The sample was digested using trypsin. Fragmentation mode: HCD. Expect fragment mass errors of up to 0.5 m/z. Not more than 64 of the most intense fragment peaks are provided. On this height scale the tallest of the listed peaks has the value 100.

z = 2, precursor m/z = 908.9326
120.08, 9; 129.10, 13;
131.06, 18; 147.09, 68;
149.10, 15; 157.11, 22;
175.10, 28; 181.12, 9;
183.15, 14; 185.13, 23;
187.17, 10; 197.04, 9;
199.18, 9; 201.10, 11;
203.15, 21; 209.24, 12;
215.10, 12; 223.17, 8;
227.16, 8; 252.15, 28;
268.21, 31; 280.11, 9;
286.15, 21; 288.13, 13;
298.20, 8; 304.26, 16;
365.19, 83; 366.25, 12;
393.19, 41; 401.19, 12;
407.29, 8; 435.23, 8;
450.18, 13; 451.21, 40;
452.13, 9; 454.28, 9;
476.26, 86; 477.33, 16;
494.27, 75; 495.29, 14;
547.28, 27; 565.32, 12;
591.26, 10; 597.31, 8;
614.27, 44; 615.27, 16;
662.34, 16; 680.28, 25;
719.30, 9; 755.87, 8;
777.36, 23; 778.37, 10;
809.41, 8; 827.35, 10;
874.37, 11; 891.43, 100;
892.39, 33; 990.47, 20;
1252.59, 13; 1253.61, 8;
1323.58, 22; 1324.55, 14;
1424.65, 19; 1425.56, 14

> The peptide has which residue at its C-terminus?
Arginine (R).

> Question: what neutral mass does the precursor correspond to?
1815.851 Da, i.e. (m/z − 1.00728) × 2.

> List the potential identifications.
* (-17.03)-QPALTADFVNYYFER (confident)

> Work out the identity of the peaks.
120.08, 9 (imm F); 129.10, 13 (?);
131.06, 18 (?); 147.09, 68 (?);
149.10, 15 (?); 157.11, 22 (y1-H2O+);
175.10, 28 (y1+); 181.12, 9 (a2+);
183.15, 14 (?); 185.13, 23 (?);
187.17, 10 (?); 197.04, 9 (?);
199.18, 9 (?); 201.10, 11 (?);
203.15, 21 (?); 209.24, 12 (?);
215.10, 12 (?); 223.17, 8 (?);
227.16, 8 (?); 252.15, 28 (a3+);
268.21, 31 (?); 280.11, 9 (b3+);
286.15, 21 (y2-H2O+); 288.13, 13 (?);
298.20, 8 (?); 304.26, 16 (y2+);
365.19, 83 (a4+); 366.25, 12 (?);
393.19, 41 (b4+); 401.19, 12 (?);
407.29, 8 (?); 435.23, 8 (?);
450.18, 13 (?); 451.21, 40 (y3+);
452.13, 9 (y3+ isotope); 454.28, 9 (?);
476.26, 86 (b5-H2O+); 477.33, 16 (b5-H2O+ isotope);
494.27, 75 (b5+); 495.29, 14 (b5+ isotope);
547.28, 27 (b6-H2O+); 565.32, 12 (b6+);
591.26, 10 (?); 597.31, 8 (y4-NH3+);
614.27, 44 (y4+); 615.27, 16 (y4+ isotope);
662.34, 16 (b7-H2O+ or y10++); 680.28, 25 (b7+);
719.30, 9 (?); 755.87, 8 (?);
777.36, 23 (y5+); 778.37, 10 (y5+ isotope);
809.41, 8 (b8-H2O+); 827.35, 10 (b8+);
874.37, 11 (y6-NH3+); 891.43, 100 (y6+);
892.39, 33 (y6+ isotope); 990.47, 20 (y7+);
1252.59, 13 (y9+); 1253.61, 8 (y9+ isotope);
1323.58, 22 (y10+); 1324.55, 14 (y10+ isotope);
1424.65, 19 (y11+); 1425.56, 14 (y11+ isotope)

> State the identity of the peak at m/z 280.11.
Peak m/z 280.11 -> b3+: the first 3 residues (QPA), charge 1+.

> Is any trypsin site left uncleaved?
Count: 0.

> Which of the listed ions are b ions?
b3, b4, b5, b6, b7 and b8.